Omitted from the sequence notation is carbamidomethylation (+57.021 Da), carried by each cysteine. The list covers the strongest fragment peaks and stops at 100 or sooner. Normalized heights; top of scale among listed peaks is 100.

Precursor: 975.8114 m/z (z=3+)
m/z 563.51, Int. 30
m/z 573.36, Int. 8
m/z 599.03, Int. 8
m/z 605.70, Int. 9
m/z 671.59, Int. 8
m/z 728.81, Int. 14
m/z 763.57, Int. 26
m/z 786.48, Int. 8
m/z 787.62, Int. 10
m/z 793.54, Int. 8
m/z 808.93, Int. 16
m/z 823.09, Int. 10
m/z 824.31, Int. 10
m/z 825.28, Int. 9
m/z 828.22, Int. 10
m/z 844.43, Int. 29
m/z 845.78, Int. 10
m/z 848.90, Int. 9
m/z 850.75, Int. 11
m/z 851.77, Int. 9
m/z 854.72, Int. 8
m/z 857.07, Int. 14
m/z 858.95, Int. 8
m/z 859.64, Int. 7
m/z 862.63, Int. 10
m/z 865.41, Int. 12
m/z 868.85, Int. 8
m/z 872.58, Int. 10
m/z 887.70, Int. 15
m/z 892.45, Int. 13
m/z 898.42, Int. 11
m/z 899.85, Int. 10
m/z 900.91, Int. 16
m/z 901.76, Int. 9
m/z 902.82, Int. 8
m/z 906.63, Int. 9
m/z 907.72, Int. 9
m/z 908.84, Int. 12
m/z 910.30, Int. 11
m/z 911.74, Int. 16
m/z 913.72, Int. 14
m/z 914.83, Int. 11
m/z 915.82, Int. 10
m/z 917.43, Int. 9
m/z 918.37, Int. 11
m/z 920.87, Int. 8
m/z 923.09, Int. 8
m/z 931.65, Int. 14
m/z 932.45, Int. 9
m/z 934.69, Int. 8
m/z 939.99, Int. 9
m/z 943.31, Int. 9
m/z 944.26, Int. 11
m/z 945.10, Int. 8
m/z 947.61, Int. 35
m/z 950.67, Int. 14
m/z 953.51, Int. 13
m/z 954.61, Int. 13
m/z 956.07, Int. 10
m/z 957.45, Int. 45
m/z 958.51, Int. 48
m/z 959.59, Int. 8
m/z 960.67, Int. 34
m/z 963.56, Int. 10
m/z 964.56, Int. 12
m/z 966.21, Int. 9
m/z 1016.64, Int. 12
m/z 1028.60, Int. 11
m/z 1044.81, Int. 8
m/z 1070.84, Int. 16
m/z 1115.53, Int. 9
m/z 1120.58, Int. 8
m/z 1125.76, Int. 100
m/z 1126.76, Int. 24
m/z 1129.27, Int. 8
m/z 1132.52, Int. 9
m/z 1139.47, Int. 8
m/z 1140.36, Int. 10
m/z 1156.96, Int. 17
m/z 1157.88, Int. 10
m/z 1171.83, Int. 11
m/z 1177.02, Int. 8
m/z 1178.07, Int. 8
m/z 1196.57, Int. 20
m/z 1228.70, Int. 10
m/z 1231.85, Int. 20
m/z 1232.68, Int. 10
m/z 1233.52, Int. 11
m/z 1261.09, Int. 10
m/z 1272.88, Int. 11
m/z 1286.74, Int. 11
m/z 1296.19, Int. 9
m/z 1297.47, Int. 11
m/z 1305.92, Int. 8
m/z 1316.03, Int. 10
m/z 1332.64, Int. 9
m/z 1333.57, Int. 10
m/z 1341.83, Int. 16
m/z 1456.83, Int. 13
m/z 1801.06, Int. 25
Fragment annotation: 563.51 is y11^2; 573.36 is b4; 599.03 is y12^2; 671.59 is b11^2 or y19^3; 787.62 is y7; 808.93 is b13^2; 844.43 is y8; 957.45 is y9; 1028.60 is y10; 1125.76 is y11; 1126.76 is y11 isotope; 1171.83 is b9; 1177.02 is y22^2; 1228.70 is b10; 1231.85 is b22^2; 1305.92 is y24^2; 1341.83 is b11; 1456.83 is b12; 1801.06 is b15
Match: [Delta:H(2)C(2)]-ECQELVERTGIDCLAPALGSVHGPYK
Assignment confidence: 75%
Precursor neutral mass: 2924.412 Da

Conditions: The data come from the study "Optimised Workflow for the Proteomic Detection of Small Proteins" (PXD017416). The sample originates from Bacillus subtilis subsp. subtilis str. 168. Recorded for this sample: strain: 168 trp+; material: cells (intracellular proteins); extract: Lys-C digest; method: LTQ Orbitrap Elite, CID. The fragmentation method was CID. Fragment m/z values are accurate only to about 0.5.